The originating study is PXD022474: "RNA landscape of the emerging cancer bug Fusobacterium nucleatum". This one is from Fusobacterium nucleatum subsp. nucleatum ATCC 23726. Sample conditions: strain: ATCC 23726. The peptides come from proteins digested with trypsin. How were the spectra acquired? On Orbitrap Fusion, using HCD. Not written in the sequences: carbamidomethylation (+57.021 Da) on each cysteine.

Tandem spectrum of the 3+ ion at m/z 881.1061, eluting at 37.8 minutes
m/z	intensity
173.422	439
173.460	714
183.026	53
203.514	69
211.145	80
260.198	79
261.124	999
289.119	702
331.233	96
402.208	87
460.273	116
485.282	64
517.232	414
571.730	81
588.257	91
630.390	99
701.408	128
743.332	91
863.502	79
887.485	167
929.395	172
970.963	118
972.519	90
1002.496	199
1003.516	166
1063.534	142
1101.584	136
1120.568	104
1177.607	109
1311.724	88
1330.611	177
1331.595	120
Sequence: (+26.02)-DFLDALDENRDPLVDGEAGLEAIK (90%)
Theoretical neutral mass: 2640.2919 Da
Precursor mass error: +1.7 ppm
Intensity explained: 62%
Source protein: Oxidoreductase, NAD-binding domain protein (wlbA, D5RFG6)
Taxon: Fusobacterium nucleatum
Residues whose order the peaks leave open: D1-F2, L6-D11, P12-L13, G16-E17, G19-L20, I23-K24
Interpreted peaks: 211.15 is PL internal, 260.20 is y2, 261.12 is a2, 289.12 is b2, 331.23 is y3, 402.21 is b3, 460.27 is y4, 517.23 is b4, 588.26 is b5, 630.39 is y6, 701.41 is y7, 887.49 is y9, 970.96 is b17++, 1002.50 is y10, 1101.58 is y11, 1120.57 is y21++, 1311.72 is y13, 1330.61 is b11